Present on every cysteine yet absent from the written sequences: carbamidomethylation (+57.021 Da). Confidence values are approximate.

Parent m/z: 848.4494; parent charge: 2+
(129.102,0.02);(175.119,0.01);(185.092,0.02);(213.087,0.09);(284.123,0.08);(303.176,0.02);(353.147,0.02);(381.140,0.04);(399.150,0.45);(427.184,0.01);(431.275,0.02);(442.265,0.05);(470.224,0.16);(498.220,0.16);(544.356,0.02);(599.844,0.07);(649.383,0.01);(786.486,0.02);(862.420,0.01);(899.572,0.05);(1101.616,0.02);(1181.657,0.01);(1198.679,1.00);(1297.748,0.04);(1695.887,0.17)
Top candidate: PDADVPSDIEIIKQR, 99%
Cleavages seen: 11 of 14 | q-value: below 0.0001 | Source protein: Isopentenyl-diphosphate delta-isomerase (fni, A0A060HHI3) | Taxon: Nitrososphaera viennensis | Neutral mass: 1694.884 Da
Peak identities:
y1	175.119
a2	185.092
b2	213.087
b3	284.123
y2	303.176
b4-H2O	381.140
b4	399.150
y3	431.275
a5	470.224
b5	498.220
y4	544.356
y10²⁺	599.844
y11²⁺	649.383
y6	786.486
y7	899.572
y9	1101.616
y10-NH3	1181.657
y10	1198.679
y11	1297.748
p	1695.887

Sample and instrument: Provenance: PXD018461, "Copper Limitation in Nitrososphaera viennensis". Sample source (organism): Nitrososphaera viennensis EN76. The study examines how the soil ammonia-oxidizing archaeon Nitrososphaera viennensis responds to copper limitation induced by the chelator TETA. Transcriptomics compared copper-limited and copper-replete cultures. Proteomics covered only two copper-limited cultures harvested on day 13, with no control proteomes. Sample details: strain: EN76; material: cells; treatment: copper limitation (TETA chelator); time: 13 days; extract: TRIzol protein extract. Digestion protease: trypsin. MS instrument: Q Exactive Plus. Note that fragments of known charge are reported as if singly charged.